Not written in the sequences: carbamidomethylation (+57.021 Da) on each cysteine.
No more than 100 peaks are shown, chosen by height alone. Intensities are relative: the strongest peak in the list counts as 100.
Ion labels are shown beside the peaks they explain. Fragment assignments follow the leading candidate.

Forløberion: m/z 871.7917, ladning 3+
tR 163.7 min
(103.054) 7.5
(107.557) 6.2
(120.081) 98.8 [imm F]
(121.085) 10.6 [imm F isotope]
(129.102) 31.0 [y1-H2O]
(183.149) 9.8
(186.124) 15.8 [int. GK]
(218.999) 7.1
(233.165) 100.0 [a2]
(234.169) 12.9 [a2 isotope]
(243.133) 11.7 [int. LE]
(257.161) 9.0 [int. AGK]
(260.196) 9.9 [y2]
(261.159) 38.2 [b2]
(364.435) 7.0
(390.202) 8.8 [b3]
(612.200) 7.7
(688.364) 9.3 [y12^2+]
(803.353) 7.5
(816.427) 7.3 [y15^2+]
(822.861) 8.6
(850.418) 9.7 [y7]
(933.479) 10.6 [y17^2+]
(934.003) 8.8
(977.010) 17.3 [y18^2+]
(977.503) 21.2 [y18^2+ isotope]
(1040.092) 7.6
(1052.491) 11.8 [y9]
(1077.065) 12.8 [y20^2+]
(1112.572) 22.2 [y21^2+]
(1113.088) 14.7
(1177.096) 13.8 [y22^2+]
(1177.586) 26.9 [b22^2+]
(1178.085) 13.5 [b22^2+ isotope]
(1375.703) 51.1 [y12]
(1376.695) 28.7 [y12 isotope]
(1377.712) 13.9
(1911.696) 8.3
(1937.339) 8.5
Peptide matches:
- FLEASLSYAAGKPILSDQAFDELK (confidence 90%)
Chemical formula: C120H185N27O38
Mass error: +6.1 ppm
Intensity explained: 83%
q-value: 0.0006
Organism: Physcomitrium patens
Residues whose order the peaks leave open: F1-L2, S5-L6, Y8-A9, A10-K12, P13-L15, S16-D17, Q18-E22, L23-K24

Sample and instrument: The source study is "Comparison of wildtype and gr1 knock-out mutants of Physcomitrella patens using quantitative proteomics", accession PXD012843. The origin of the sample is Physcomitrium patens. The sample: material: protonema; treatment: low light; mixed genotypes: wild type background (plastid roGFP2 sensor line) and gr1 knockout. Digestion enzyme: trypsin. The fragmentation method was HCD, and the measurements were made on Q Exactive.